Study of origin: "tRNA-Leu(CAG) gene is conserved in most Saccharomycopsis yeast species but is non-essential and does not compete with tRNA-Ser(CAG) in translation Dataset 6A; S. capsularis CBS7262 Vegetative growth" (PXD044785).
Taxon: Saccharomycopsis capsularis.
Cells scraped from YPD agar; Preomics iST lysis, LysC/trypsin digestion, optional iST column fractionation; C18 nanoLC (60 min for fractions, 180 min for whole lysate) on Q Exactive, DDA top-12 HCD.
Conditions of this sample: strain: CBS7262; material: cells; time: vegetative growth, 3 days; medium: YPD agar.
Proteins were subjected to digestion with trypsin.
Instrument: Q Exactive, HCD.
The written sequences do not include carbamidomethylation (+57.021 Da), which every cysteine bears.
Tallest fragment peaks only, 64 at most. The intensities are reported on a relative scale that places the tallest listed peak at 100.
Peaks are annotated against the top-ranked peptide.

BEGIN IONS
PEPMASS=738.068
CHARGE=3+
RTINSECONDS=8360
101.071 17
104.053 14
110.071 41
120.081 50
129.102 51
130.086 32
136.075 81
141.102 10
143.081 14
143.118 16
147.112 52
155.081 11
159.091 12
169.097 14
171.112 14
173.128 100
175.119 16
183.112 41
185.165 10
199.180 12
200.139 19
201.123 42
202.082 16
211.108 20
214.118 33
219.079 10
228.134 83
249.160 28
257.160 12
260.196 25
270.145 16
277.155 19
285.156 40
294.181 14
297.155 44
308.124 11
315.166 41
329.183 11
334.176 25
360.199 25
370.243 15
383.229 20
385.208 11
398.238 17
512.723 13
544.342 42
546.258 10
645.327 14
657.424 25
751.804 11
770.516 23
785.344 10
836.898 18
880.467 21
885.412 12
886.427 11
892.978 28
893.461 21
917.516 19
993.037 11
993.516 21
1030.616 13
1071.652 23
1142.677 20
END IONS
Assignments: 228.134 b2, 147.112 y1, 129.102 y1-H2O, 297.155 b3-H2O, 544.342 y6, 315.166 b3, 110.071 imm(H), 285.156 int(LGGG), 130.086 y1-NH3, 892.978 y18^2, 260.196 y2, 657.424 y7, 1071.652 y11, 770.516 y8, 1142.677 y12, 211.108 b2-NH3, 200.139 a2, 104.053 imm(M), 993.037 y20^2
Match: INSLSMEASHAGMIILGGGLIK [fairly high, 90%]
Mods: none | Formula: C96H166N26O29S2 | Calculated monoisotopic mass: 2211.1755 Da | Intensity explained: 40% | Bond coverage: 10 of 21 | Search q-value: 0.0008 | Protein match: Deoxyhypusine synthase (DASC09_044110, A0AAV5QRB1) | Protein positions: 283-304 | Precursor neutral mass: 2211.182 Da | Residues the ladder does not order: I1-N2, S5-H10, G12-I14, G17-L20